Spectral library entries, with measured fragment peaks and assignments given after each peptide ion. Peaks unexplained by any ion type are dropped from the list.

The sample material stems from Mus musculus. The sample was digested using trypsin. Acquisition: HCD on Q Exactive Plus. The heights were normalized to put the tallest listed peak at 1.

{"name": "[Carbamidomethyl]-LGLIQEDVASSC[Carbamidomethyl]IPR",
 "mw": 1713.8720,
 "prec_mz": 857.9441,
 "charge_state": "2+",
 "peak_list": [[228.134, 1.00, "b2"], [341.218, 0.76, "b3"], [143.118, 0.44, "a1"], [1261.584, 0.42, "y11"], [1133.520, 0.36, "y10"], [790.386, 0.30, "y7"], [1004.480, 0.26, "y9"], [272.171, 0.24, "y2"], [1374.668, 0.22, "y12"], [889.459, 0.22, "y8"], [719.354, 0.17, "y6"], [1244.555, 0.13, "y11-NH3"], [454.303, 0.12, "b4"], [200.138, 0.10, "a2"], [313.222, 0.09, "a3"], [632.321, 0.09, "y5"], [1243.576, 0.09, "y11-H2O"], [826.437, 0.09, "b7"], [175.119, 0.08, "y1"], [242.149, 0.08, "internal IQ"], [255.145, 0.07, "y2-NH3"], [199.179, 0.07, "internal LI-CO"], [1544.764, 0.07, "y14"], [227.175, 0.07, "internal LI"], [426.308, 0.06, "a4"], [622.294, 0.06, "y11-H2O++"], [323.208, 0.06, "b3-H2O"], [385.254, 0.05, "y3"], [214.155, 0.05, "internal IQ-CO"], [582.362, 0.04, "b5"], [373.137, 0.04, "internal QED"], [258.109, 0.04, "internal QE"]]}
Posterior probability: 85%